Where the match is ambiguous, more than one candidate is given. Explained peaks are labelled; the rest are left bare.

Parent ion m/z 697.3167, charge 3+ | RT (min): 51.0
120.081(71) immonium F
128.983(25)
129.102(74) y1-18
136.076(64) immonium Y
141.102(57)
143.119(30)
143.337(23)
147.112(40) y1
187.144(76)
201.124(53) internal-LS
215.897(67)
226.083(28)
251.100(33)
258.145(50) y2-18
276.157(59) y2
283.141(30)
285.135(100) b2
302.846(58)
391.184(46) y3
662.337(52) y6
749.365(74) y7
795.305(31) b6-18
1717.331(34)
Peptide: FHYDYSTANELSSALDEK
Chance of being right: 90%
Molecular formula: C92H132N22O34; Calculated monoisotopic mass: 2088.9276 Da; Precursor mass error: +0.3 ppm; Share of listed intensity explained: 61%; Specificity: one end was not made by the enzyme

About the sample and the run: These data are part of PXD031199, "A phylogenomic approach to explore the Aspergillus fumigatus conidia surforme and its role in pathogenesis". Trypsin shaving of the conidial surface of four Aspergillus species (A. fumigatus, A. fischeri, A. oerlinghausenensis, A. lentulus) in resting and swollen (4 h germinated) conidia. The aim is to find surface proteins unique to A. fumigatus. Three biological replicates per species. Sample details: material: conidial surface peptides (trypsin shaving); medium: potato dextrose agar. Digestion was done with trypsin. The measurements were made on Q Exactive HF.